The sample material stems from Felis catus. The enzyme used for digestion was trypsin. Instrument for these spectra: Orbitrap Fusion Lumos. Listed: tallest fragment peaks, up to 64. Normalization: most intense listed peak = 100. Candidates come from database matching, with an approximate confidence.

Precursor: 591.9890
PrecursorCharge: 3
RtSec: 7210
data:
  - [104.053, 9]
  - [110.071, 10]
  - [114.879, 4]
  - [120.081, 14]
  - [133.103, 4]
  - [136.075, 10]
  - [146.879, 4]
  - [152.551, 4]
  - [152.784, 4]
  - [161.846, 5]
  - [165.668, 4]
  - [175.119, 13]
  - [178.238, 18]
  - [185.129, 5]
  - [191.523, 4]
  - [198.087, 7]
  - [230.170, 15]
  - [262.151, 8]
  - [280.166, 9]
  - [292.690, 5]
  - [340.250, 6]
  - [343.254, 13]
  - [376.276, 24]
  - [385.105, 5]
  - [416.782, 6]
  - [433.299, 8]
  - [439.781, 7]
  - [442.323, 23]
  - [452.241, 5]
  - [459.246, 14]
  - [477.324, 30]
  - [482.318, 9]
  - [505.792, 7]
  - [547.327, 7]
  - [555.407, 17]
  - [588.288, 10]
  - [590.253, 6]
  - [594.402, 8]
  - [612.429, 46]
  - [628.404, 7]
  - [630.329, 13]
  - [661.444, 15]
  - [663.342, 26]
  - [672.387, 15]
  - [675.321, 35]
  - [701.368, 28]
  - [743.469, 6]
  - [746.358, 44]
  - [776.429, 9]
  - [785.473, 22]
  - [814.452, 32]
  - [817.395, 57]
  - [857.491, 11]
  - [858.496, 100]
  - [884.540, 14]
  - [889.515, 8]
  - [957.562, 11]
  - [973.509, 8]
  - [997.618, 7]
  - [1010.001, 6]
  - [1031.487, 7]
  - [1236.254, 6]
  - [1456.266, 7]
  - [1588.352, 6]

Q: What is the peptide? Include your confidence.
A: (+229.16)-IVIGMDVAASEFHR
Reliability: 0.99
Next best: none found

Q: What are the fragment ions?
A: 858.496 b6; 817.395 y7; 612.429 b4; 746.358 y6; 675.321 y5; 442.323 b2; 555.407 b3; 230.170 tag ion; 459.246 y3; 120.081 immonium F; 343.254 b1; 175.119 y1; 957.562 b7; 110.071 immonium H; 588.288 y4; 104.053 immonium M; 1031.487 y9; 743.469 b5

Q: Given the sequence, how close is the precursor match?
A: Computed m/z 591.9888, giving +0.3 ppm error.